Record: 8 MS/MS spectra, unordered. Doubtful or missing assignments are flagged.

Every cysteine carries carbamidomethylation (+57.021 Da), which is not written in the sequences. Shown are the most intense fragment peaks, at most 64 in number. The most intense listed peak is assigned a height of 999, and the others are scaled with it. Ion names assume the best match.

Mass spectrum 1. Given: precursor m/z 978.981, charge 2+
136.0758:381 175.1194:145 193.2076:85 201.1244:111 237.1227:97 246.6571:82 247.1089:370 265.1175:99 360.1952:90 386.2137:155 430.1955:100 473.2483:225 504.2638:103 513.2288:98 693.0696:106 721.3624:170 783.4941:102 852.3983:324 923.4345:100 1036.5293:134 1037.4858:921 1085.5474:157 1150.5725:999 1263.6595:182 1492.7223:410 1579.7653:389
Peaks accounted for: 175.1194 is y1; 386.2137 is y3; 473.2483 is y4; 721.3624 is y6; 852.3983 is y7; 923.4345 is y8; 1037.4858 is y9; 1150.5725 is y10; 1263.6595 is y11; 1492.7223 is y14; 1579.7653 is y15; 265.1175 is b2; 247.1089 is b2-H2O; 360.1952 is b3-H2O; 237.1227 is a2; 201.1244 is int LS; 136.0758 is Y immonium
Candidate peptides:
* YTLSGGDIINAMTFSPNR (confidence 99%)
Mods: none | Calculated monoisotopic mass: 1955.9411 Da | Share of listed intensity explained: 84% | Bond coverage: 12 of 17 | Stretches of unproven order: Y1-T2, G5-D7, T13-F14, P16-N17

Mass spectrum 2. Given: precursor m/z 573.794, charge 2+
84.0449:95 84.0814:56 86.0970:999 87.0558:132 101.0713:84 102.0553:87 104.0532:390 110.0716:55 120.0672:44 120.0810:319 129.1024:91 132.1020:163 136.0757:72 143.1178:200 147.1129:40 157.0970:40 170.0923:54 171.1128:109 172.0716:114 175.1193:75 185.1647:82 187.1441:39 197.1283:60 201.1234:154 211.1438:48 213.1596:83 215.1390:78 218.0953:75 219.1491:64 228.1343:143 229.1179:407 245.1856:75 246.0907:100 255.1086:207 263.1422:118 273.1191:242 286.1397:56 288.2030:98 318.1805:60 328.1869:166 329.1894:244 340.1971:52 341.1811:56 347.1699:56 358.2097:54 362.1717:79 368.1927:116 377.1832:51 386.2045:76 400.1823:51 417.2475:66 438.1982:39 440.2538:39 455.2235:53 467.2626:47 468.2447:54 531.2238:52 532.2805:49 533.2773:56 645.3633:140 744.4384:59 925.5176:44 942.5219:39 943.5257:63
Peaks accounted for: 132.1020 is y1; 263.1422 is y2; 377.1832 is y3; 172.0716 is b2; 273.1191 is b3; 386.2045 is b4; 255.1086 is b3-H2O; 368.1927 is b4-H2O; 467.2626 is b5-H2O; 468.2447 is b5-NH3; 358.2097 is a4; 286.1397 is int GDI; 400.1823 is int GDIN; 86.0970 is L/I immonium; 87.0558 is N immonium; 104.0532 is M immonium
Candidate peptides:
* GNTLVGDINML (confidence 99%)
Mods: none | Calculated monoisotopic mass: 1145.5751 Da | Share of listed intensity explained: 40% | Bond coverage: 6 of 10 | Source protein: Uncharacterized protein (NEMVEDRAFT_v1g205348, A7S1H5) | Location: 152-162 | Stretches of unproven order: G1-N2, V5-I8

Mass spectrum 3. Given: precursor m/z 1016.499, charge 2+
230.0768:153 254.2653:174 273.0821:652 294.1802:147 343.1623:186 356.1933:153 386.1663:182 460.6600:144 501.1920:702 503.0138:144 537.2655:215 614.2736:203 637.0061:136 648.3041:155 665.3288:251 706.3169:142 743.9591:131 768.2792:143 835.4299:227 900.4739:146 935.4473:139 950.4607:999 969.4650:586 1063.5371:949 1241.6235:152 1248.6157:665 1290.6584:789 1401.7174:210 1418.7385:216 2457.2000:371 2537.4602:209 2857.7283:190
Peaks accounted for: 294.1802 is y2; 537.2655 is y4; 665.3288 is y5; 835.4299 is y7; 950.4607 is y8; 1063.5371 is y9; 1290.6584 is y11; 1418.7385 is y12; 273.0821 is b2; 386.1663 is b3; 501.1920 is b4; 614.2736 is b5; 969.4650 is b8; 648.3041 is y5-NH3; 343.1623 is int NLD; 356.1933 is int LQN
Candidate peptides:
* (+43.01)-DNLDLQNIIDGIQENFK (confidence 85%)
Mods: carbamylation on the N-terminus | Calculated monoisotopic mass: 2030.9909 Da | Share of listed intensity explained: 67% | Bond coverage: 11 of 16 | Source protein: Tetraspanin (NEMVEDRAFT_v1g106390, A7S6C1) | Location: 133-149 | Stretches of unproven order: D1-N2, N7-I8, G11-I12, E14-N15, F16-K17

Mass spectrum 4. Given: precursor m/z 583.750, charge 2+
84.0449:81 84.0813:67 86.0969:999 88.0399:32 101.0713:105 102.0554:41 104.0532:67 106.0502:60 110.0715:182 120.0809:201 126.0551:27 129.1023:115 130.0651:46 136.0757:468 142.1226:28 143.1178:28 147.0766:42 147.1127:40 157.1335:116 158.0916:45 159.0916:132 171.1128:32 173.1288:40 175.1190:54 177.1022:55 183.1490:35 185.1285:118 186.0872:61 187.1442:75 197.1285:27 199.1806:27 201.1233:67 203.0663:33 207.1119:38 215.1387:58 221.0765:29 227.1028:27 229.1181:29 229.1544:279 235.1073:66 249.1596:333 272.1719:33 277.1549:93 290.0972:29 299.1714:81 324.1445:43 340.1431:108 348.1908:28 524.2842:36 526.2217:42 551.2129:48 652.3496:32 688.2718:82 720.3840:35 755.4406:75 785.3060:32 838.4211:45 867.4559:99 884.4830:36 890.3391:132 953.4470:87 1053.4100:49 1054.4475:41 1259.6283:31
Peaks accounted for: 106.0502 is y1; 221.0765 is y2; 551.2129 is y5; 688.2718 is y6; 890.3391 is y8; 1053.4100 is y9; 277.1549 is b2; 348.1908 is b3; 88.0399 is y1-H2O; 203.0663 is y2-H2O; 290.0972 is y3-H2O; 249.1596 is a2; 207.1119 is int YA-CO; 235.1073 is int YA; 324.1445 is int HW; 340.1431 is int AMH; 526.2217 is int AMHW; 86.0969 is L/I immonium; 104.0532 is M immonium; 110.0715 is H immonium; 136.0757 is Y immonium; 159.0916 is W immonium
Candidate peptides:
* IYAMHWGSDS (confidence 90%)
Mods: none | Calculated monoisotopic mass: 1165.4862 Da | Share of listed intensity explained: 54% | Bond coverage: 7 of 9 | Source protein: Uncharacterized protein (NEMVEDRAFT_v1g105798, A7S5Z1) | Location: 58-67 | Stretches of unproven order: W6-S8

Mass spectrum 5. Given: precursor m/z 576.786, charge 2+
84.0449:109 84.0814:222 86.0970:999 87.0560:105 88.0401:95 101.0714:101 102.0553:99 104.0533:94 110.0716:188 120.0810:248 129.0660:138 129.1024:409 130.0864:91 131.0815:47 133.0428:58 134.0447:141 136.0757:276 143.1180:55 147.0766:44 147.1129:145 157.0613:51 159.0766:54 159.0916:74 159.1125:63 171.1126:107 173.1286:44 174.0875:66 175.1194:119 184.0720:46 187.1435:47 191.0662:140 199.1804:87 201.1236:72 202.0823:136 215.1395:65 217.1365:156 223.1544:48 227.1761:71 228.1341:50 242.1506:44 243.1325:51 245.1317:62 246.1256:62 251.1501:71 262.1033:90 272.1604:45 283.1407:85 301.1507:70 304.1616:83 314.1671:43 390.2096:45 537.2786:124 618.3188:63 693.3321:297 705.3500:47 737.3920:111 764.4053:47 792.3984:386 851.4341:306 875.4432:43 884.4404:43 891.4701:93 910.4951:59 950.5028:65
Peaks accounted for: 134.0447 is y1; 191.0662 is y2; 262.1033 is y3; 693.3321 is b7; 792.3984 is b8; 891.4701 is b9; 764.4053 is a8; 228.1341 is int VAG; 86.0970 is L/I immonium; 87.0560 is N immonium; 88.0401 is D immonium; 110.0716 is H immonium
Candidate peptides:
* HVGDLGNVVAGD (confidence 70%)

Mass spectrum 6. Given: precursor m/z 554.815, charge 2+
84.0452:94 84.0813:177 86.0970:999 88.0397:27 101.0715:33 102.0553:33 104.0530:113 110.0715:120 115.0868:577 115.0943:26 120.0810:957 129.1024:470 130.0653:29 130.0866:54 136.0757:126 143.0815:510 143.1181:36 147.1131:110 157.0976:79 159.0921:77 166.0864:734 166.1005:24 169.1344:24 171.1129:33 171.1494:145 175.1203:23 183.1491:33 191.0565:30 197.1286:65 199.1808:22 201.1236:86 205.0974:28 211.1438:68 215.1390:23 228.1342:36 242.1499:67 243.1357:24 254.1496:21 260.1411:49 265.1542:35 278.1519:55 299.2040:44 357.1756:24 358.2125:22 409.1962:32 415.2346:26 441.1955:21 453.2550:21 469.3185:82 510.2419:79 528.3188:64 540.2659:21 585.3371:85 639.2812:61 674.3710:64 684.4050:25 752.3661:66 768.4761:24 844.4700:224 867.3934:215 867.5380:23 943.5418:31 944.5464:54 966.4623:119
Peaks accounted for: 166.0864 is y1; 265.1542 is y2; 260.1411 is b2; 674.3710 is b6; 844.4700 is b8; 943.5418 is b9; 453.2550 is b4-NH3; 129.1024 is int GV-CO; 143.1181 is int GL-CO; 157.0976 is int GV; 171.1129 is int GL; 183.1491 is int PL-CO; 205.0974 is int FG; 211.1438 is int PL; 228.1342 is int GLG; 358.2125 is int PLF; 415.2346 is int PLFG; 528.3188 is int PLFGL; 585.3371 is int PLFGLG; 84.0813 is K-NH3 immonium; 86.0970 is L/I immonium; 104.0530 is M immonium; 120.0810 is F immonium
Candidate peptides:
* KMPLFGLGVF (confidence 40%)

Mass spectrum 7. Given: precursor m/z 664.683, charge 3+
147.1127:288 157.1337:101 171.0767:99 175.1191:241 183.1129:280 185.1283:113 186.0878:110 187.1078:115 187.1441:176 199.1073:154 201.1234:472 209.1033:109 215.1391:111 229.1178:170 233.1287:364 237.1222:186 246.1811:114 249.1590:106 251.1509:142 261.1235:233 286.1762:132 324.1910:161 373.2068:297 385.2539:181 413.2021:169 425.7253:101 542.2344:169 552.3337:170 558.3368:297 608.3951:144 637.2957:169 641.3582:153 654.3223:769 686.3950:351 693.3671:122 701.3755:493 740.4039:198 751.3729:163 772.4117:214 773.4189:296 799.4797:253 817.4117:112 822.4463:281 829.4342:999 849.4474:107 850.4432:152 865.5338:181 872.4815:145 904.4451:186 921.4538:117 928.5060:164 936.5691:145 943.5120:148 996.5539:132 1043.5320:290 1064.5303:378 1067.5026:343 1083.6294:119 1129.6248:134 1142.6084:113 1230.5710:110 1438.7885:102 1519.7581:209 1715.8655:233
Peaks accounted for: 175.1191 is y1; 385.2539 is y3; 701.3755 is y6; 772.4117 is y7; 829.4342 is y8; 928.5060 is y9; 1043.5320 is y10; 1142.6084 is y11; 654.3223 is b6; 751.3729 is b7; 850.4432 is b8; 1064.5303 is b10; 637.2957 is b6-NH3; 822.4463 is a8; 186.0878 is int GAG
Candidate peptides:
* SPVQQNPVVDVGAGMQPLR (confidence 98%)
Mods: none | Calculated monoisotopic mass: 1991.0258 Da | Share of listed intensity explained: 35% | Bond coverage: 10 of 18 | Source protein: Protein DD3-3 (NEMVEDRAFT_v1g237252, A7SGR6) | Location: 405-423 | Stretches of unproven order: S1-N6, G14-Q16, P17-L18

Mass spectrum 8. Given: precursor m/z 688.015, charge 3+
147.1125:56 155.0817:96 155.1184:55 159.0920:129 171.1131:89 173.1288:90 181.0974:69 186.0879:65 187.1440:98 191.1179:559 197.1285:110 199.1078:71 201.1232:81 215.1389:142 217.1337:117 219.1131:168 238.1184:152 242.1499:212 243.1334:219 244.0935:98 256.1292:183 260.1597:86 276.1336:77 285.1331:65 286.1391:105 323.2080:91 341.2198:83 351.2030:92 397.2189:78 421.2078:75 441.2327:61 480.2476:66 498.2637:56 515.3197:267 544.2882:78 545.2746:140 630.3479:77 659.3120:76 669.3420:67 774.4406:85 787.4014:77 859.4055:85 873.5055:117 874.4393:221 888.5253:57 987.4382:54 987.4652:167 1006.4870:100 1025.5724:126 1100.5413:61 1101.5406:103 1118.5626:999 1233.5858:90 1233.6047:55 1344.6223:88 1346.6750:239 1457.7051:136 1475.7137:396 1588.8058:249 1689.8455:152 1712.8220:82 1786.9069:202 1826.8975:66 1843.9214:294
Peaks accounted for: 260.1597 is y2; 397.2189 is y3; 544.2882 is y4; 659.3120 is y5; 787.4014 is y6; 874.4393 is y7; 1118.5626 is y9; 1233.5858 is y10; 1346.6750 is y11; 1475.7137 is y12; 1588.8058 is y13; 1689.8455 is y14; 1786.9069 is y15; 1843.9214 is y16; 219.1131 is b2; 276.1336 is b3; 242.1499 is y2-H2O; 243.1334 is y2-NH3; 1100.5413 is y9-H2O; 1101.5406 is y9-NH3; 1457.7051 is y12-H2O; 1826.8975 is y16-NH3; 191.1179 is a2; 155.0817 is int GP; 171.1131 is int PT-CO; 181.0974 is int PT-H2O; 187.1440 is int TI-CO; 197.1285 is int TI-H2O; 199.1078 is int PT; 215.1389 is int TI; 238.1184 is int GPT-H2O; 256.1292 is int GPT; 285.1331 is int FH; 441.2327 is int PTIE; 669.3420 is int PTIELD
Candidate peptides:
* AFGPTIELDPFSKDFHQI (confidence 99%)
Mods: none | Calculated monoisotopic mass: 2061.0207 Da | Share of listed intensity explained: 69% | Bond coverage: 14 of 17 | Source protein: Trimethyllysine dioxygenase, mitochondrial (NEMVEDRAFT_v1g122521, A7SLB9) | Location: 243-260 | Stretches of unproven order: A1-F2, P10-F11, Q17-I18

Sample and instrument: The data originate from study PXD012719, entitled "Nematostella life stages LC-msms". The analysed material came from Nematostella vectensis. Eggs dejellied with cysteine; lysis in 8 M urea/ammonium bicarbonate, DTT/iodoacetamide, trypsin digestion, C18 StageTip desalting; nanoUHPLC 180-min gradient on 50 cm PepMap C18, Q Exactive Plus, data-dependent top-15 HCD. The enzyme used for digestion was trypsin. Multiply charged fragments may be listed at their singly charged m/z, since the data were charge-deconvoluted.